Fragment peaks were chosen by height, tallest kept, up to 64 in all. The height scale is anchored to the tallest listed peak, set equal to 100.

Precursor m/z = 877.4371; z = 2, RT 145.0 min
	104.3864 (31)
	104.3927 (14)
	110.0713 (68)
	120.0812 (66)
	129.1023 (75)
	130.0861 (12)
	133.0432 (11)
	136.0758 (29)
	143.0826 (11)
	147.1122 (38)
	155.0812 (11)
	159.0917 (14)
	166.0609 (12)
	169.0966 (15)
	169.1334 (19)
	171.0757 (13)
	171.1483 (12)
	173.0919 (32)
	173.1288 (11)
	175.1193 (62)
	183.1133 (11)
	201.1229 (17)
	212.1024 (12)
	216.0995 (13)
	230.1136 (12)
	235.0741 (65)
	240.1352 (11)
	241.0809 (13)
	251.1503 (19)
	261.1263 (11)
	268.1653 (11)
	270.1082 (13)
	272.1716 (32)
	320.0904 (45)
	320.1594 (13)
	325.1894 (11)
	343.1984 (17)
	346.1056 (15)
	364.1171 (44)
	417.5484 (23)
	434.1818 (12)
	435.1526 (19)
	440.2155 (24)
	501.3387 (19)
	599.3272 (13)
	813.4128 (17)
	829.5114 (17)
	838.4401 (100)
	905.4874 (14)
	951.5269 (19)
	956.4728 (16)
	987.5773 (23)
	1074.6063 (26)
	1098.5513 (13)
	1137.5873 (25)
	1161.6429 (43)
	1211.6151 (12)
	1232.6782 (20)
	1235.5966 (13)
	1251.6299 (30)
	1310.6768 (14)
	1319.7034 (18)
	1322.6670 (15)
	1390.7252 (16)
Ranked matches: {"M[Oxidation]SEASASSGTTNLGALLK": "99%"}
Chemical formula: C71H124N20O29S
Monoisotopic mass: 1752.8564 Da
Intensity explained: 31%
Cleavages seen: 10 of 17
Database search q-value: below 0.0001
From protein: 30S ribosomal protein S1 (rpsA, A0ABR4RBB5)
Organism: Bordetella bronchiseptica
Precursor neutral mass: 1752.860 Da
Stretches of unproven order: M1-S2, G9-T10, T11-L13, G14-L17
Peaks accounted for: y1 +K 147.1122, y5 501.3387, y8 +TNL 829.5114, y10 +GT 987.5773, y11 +S 1074.6063, y12 +S 1161.6429, y13 +A 1232.6782, y14 +S 1319.7034, b2 +M[Oxidation]S 235.0741, b3 +E 364.1171, b4 +A 435.1526, y1-H2O 129.1023, y1-NH3 130.0861, b2-CH4SO 171.0757, b3-H2O 346.1056, ASA-H2O internal 212.1024, ASA internal 230.1136
Likely also present: GDM[Oxidation]LANGELPPEAATPR/2 at m/z 877.93, with y1 175.1193, y2 272.1716, b3 320.0904, y8 838.4401, y9 951.5269, y11 1137.5873, y12 1251.6299, y13 1322.6670

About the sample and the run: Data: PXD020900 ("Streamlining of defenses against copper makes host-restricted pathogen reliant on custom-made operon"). Taxon: Bordetella bronchiseptica. Digestion was done with trypsin. The instrument was Q Exactive.